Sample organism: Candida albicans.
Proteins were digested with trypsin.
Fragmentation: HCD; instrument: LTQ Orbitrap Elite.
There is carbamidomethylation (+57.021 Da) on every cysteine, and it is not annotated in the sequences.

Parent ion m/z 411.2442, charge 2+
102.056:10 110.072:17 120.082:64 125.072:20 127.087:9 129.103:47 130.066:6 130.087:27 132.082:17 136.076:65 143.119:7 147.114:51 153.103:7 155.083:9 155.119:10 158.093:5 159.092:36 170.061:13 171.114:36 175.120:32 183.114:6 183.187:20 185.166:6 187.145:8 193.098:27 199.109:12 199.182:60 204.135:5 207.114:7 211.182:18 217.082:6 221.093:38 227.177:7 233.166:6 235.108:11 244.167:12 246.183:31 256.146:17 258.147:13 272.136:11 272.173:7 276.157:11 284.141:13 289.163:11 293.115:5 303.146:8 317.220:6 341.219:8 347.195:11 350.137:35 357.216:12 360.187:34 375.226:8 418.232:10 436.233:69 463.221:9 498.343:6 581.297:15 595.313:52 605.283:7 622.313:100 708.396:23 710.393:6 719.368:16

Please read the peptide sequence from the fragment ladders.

Converting the precursor at m/z 411.2442 (2+) to neutral mass gives 820.474 Da.

In the y series, reading runs from the C-terminus and begins at water plus a proton (19.018):
y1 147.114: +128.096 = K
y2 246.183: +99.069 = V
y3 375.226: +129.043 = E
y5 595.313: +220.087 = a gap, perhaps G + Y
y6 708.396: +113.083 = L/I
From the final y ion to the whole peptide (MH+): 113.09 = L/I

Sequence with mass gaps: LL{220.087}EVK. Read L as L or I.

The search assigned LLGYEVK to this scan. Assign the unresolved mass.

220.087 = GY (calculated 220.085)
Calculated mass 820.469 Da; observed 820.474 Da.

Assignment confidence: very strong
Labelled peaks:
136.076,imm(Y)
199.182,a(2)
595.313,y(5)
147.114,y(1)
129.103,y(1)-H2O
350.137,internal GYE
246.183,y(2)
130.087,y(1)-NH3
708.396,y(6)
357.216,y(3)-H2O
102.056,imm(E)
463.221,internal LGYE
375.226,y(3)
227.177,b(2)